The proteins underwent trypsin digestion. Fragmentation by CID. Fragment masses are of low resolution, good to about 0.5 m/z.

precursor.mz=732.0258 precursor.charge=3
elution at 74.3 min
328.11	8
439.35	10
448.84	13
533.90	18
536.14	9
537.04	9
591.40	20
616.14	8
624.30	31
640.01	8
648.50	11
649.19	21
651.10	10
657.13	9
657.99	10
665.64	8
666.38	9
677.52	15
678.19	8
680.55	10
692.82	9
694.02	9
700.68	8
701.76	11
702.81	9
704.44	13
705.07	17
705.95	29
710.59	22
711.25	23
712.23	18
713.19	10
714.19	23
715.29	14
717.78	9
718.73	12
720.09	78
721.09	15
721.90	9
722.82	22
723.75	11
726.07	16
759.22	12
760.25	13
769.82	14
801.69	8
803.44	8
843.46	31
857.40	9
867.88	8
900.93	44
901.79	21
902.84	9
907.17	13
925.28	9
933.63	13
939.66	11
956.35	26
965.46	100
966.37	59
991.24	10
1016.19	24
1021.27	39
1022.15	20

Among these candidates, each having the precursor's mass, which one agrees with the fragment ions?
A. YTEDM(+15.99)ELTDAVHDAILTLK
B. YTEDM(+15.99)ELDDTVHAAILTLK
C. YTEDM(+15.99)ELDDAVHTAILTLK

YTEDM(+15.99)ELDDAVHTAILTLK, option C. b and y ions matched to peaks: 9 for A, 10 for B and 13 for C.

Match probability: 99%
Ion assignments: 533.90: y(10)++ | 649.19: y(12)++ | 843.46: y(15)++ | 900.93: y(16)++ | 965.46: y(17)++ | 1016.19: y(18)++ | 591.40: y(11)++ or b(10)-H2O++